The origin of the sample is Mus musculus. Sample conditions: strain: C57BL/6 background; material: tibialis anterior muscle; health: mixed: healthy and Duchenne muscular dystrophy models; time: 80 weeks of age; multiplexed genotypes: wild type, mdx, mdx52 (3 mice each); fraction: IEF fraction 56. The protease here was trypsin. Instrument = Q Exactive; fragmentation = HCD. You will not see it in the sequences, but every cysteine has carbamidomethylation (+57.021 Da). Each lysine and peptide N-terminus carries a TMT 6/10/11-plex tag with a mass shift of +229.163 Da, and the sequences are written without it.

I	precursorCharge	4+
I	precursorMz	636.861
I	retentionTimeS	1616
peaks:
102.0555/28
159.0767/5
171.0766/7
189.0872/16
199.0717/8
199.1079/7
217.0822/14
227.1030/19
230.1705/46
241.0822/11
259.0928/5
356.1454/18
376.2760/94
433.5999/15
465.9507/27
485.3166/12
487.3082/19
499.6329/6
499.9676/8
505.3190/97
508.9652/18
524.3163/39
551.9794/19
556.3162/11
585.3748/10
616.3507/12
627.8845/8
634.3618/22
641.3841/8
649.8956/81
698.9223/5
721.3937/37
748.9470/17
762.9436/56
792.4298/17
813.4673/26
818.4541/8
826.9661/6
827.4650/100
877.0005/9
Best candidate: KRPEVTEPEEVASEEK
P(correct): 99%
Calculated monoisotopic mass: 2543.4051 Da
Explained intensity: 86%
Backbone bonds with an ion: 11 of 15
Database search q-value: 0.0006
Organism: Mus musculus
Precursor neutral mass: 2543.415 Da
Stretches of unproven order: K1-E4, V5-T6
Peak assignments:
376.2760: y1
505.3190: y2
634.3618: y3
721.3937: y4
792.4298: y5
485.3166: b4^2
585.3748: b6^2
649.8956: b7^2
433.5999: b7^3
465.9507: b8^3
762.9436: b9^2
508.9652: b9^3
827.4650: b10^2
551.9794: b10^3
877.0005: b11^2
487.3082: y2-H2O
616.3507: y3-H2O
641.3841: b7-NH3^2
818.4541: b10-H2O^2
159.0767: AS internal
189.0872: SE-CO internal
199.0717: SE-H2O internal
199.1079: PE-CO internal
217.0822: SE internal
227.1030: PE internal
241.0822: EE-H2O internal
259.0928: EE internal
356.1454: EPE internal
102.0555: Imm-E
230.1705: whole tag